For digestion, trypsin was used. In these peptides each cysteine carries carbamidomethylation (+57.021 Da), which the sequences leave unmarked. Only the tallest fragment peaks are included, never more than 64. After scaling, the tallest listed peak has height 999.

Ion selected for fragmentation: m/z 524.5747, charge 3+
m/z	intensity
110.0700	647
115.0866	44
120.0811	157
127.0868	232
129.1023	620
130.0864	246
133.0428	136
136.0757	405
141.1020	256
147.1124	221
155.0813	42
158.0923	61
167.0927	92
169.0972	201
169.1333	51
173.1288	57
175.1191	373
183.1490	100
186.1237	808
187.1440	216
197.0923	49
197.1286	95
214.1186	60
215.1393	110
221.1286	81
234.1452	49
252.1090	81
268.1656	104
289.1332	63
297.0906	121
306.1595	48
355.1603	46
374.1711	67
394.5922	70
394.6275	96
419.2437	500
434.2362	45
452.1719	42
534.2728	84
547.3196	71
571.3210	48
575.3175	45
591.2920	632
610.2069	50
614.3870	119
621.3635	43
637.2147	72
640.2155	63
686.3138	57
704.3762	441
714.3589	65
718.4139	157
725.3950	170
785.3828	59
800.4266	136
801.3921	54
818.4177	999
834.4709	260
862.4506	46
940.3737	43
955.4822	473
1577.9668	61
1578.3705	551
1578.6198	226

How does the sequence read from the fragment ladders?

The 3+ precursor at m/z 524.5747 corresponds to a neutral mass of 1570.702 Da.

y series, read from the C-terminus, beginning at water plus a proton (19.018):
y1 175.1191: +156.1013 = R
y2 306.1595: +131.0404 = M
y3 419.2437: +113.0842 = L/I
y4 534.2728: +115.0291 = D
y5 591.2920: +57.0192 = G
y6 704.3762: +113.0842 = L/I
y7 818.4177: +114.0415 = N
y8 955.4822: +137.0645 = H
From the final y ion to the whole peptide (MH+): 616.23 = residues left unassigned

Reading, N- to C-terminus: [616.23 Da]HNLGDLMR (unresolved stretches are given as masses). L = Leu or Ile.

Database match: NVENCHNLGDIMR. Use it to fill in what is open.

NVENC(+57.02) weighs 616.228, for the gap of 616.23.
Calculated mass 1570.698 Da; observed 1570.702 Da.

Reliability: very high, 99%
Marked peaks: y7 at 818.4177, a2 at 186.1237, immonium H at 110.0700, y5 at 591.2920, y3 at 419.2437, y8 at 955.4822, y6 at 704.3762, y1 at 175.1191, immonium C(cam) at 133.0428, y4 at 534.2728, int. HN at 252.1090, y2-NH3 at 289.1332, y1-NH3 at 158.0923, b2 at 214.1186, y7-NH3 at 801.3921, b2-NH3 at 197.0923, y2 at 306.1595